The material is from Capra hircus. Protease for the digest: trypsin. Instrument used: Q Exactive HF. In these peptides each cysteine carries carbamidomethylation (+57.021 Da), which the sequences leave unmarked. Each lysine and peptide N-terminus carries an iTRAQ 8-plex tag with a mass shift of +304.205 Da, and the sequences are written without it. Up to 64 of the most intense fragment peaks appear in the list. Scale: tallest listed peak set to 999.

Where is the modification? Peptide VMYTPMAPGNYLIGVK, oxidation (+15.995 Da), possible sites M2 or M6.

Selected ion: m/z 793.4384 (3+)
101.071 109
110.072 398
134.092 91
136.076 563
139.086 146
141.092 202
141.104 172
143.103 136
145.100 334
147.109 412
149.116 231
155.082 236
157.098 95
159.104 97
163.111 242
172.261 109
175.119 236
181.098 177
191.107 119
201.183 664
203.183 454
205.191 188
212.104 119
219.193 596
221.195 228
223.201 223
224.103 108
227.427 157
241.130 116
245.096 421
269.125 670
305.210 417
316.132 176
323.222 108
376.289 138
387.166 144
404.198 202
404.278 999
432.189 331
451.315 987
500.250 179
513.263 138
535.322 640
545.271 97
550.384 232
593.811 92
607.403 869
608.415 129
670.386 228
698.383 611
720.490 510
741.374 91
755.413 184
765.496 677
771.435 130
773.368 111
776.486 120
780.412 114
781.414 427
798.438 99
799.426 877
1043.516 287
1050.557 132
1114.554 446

The ions b2 at 535.322, b3 at 698.383 and b4 at 799.426 fit M6 and not M2. Result: site M6, VMYTPM(ox)APGNYLIGVK.

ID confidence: confident
Assigned peaks: immonium Y (136.076), internal PG (155.082), internal GV (157.098), internal PM(ox) (245.096), internal PGN (269.125), whole tag (305.210), internal PM(ox)A (316.132), a1 (376.289), b1 (404.278), internal PGNY (432.189), y1 (451.315), b2 (535.322), internal PGNYL (545.271), y2 (550.384), y3 (607.403), a3 (670.386), b3 (698.383), y4 (720.490), a4 (771.435), b4-H2O (781.414), b4 (799.426), b6 (1043.516), b7-CH4SO (1050.557), b7 (1114.554)